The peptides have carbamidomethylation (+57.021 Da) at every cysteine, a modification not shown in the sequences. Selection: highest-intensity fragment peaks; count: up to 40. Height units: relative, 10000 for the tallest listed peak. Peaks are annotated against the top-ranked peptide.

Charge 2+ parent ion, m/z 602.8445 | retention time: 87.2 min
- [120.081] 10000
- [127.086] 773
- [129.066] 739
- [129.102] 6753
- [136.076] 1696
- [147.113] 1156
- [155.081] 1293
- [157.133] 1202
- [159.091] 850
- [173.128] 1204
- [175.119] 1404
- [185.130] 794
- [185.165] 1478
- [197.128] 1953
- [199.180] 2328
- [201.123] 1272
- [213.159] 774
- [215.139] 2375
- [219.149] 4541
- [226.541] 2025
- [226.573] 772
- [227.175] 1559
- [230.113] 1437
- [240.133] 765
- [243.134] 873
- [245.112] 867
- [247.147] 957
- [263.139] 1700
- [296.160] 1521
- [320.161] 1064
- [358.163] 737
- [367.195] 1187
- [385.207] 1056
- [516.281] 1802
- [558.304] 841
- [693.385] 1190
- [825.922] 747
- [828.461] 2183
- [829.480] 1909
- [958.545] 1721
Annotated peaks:
120.081	immonium F
129.102	y1-H2O
147.113	y1
219.149	a2
247.147	b2
358.163	internal-EDI
958.545	y8
Match: VFEDIELVLK 0.60

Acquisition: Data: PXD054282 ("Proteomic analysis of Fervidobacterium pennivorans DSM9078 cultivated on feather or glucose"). organism=Fervidobacterium pennivorans DSM 9078. Experimental condition: strain: DSM 9078; genome: CP003260. The proteins underwent trypsin digestion. Recorded on Orbitrap Exploris 480.